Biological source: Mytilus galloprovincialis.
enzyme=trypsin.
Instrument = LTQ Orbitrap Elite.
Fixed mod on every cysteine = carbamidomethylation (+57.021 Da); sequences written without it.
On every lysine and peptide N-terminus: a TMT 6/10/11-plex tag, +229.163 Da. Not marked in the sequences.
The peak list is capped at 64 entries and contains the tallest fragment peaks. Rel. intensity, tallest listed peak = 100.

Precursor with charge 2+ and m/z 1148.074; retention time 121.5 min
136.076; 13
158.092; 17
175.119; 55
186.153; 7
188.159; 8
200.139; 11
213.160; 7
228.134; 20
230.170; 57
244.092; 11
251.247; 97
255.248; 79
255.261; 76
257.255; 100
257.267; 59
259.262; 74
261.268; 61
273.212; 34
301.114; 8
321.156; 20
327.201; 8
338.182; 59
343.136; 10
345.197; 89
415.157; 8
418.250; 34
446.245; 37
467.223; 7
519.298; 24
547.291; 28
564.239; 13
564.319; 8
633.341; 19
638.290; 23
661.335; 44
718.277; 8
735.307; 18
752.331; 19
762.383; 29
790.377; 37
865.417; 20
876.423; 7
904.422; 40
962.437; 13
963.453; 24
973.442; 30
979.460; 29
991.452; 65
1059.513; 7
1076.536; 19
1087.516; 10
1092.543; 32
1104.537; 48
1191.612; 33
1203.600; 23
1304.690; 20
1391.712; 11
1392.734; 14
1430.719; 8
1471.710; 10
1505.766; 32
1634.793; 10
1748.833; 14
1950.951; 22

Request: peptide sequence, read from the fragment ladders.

Precursor m/z 1148.074, charge 2+, neutral mass 2294.133 Da.

For the y series, read from the C-terminus and start from water plus a proton (19.018):
y1 175.119: +156.101 = R
y2 338.182: +163.063 = Y
y3 467.223: +129.041 = E
y5 638.290: +171.067 = possibly G + N (order not shown)
y6 752.331: +114.041 = N
y7 865.417: +113.086 = L/I
y8 979.460: +114.043 = N
y9 1092.543: +113.083 = L/I
y10 1191.612: +99.069 = V
y11 1304.690: +113.078 = L/I
y13 1505.766: +201.076 = possibly N + S (order not shown)
y 1950.951: +445.185 = an unread stretch
Last y -> MH+ (whole peptide): 344.19 = D with the terminal +229.16

b fragments, read from the N-terminus, starting with one proton (1.007):
b1 345.197: +344.190 = D with the terminal +229.16
b2 446.245: +101.048 = T
b3 547.291: +101.046 = T
b4 661.335: +114.044 = N
b5 790.377: +129.042 = E
b6 904.422: +114.045 = N
b7 991.452: +87.030 = S
b8 1104.537: +113.085 = L/I
b9 1203.600: +99.063 = V
b11 1430.719: +227.119 = possibly A + R, or L/I + N, or Q + V (order not shown)

These steps get as far as DTTNENSLVLNLN<gap 171.067>EYR, leaving the gaps open. Mass does not tell L from I, so L stands for either.

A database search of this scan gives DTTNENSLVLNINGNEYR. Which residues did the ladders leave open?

The gap of 171.067 is GN, calculated 171.064.
Calculated mass 2294.134 Da; observed 2294.133 Da.

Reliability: 0.99
Identified fragments: imm Y 136.076, y1-NH3 158.092, y1 175.119, internal LN-CO 200.139, internal LV 213.160, internal LN 228.134, intact tag 230.170, internal NE 244.092, internal GNE 301.114, y2-NH3 321.156, internal VLN 327.201, y2 338.182, b1 345.197, internal NGNE 415.157, a2 418.250, b2 446.245, y3 467.223, a3 519.298, b3 547.291, y4-NH3 564.239, a4 633.341, y5 638.290, b4 661.335, y6-NH3 735.307, y6 752.331, a5 762.383, b5 790.377, y7 865.417, a6 876.423, b6 904.422, y8-NH3 962.437, a7 963.453, b7-H2O 973.442, y8 979.460, b7 991.452, a8 1076.536, b8-NH3 1087.516, y9 1092.543, b8 1104.537, y10 1191.612, b9 1203.600, y11 1304.690, b11 1430.719, y13 1505.766, y17 1950.951